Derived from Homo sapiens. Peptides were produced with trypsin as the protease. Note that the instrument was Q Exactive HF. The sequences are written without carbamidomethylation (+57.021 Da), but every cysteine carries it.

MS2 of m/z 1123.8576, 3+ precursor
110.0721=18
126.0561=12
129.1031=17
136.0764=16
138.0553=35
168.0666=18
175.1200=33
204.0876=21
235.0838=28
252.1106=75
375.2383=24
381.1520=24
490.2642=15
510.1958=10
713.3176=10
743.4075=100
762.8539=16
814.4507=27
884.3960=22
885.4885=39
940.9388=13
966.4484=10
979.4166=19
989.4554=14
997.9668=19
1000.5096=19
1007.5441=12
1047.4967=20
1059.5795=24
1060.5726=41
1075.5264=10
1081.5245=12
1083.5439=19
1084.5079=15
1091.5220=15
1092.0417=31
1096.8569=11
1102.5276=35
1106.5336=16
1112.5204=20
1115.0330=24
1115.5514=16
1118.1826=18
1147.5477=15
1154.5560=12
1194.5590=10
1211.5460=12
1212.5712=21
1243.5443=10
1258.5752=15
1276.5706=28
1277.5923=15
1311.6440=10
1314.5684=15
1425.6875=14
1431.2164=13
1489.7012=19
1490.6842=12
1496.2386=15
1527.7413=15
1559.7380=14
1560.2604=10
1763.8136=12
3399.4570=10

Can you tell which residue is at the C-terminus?
R, arginine.

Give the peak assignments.
110.07 = immonium H; 175.12 = y1; 235.08 = b2-NH3; 252.11 = b2; 375.24 = y3; 381.15 = b3; 490.26 = y4; 510.20 = b4; 713.32 = b12++; 743.41 = y7; 762.85 = b13++; 814.45 = y8; 884.40 = b16++; 885.49 = y9; 940.94 = b17++; 989.46 = b18-NH3++; 997.97 = b18++; 1000.51 = y10; 1047.50 = b19++; 1083.54 = y11-CH4SO; 1102.53 = p-CH4SO+++; 1118.18 = p-NH3+++; 1147.55 = y11; 1258.58 = y12-H2O; 1489.70 = y14; 1527.74 = y29-CH4SO++; 1559.74 = y29++

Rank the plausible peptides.
NHEEEM[Oxidation]NALRGQVGGEINVEM[Oxidation]DAAPGVDLSR [confident, 99%]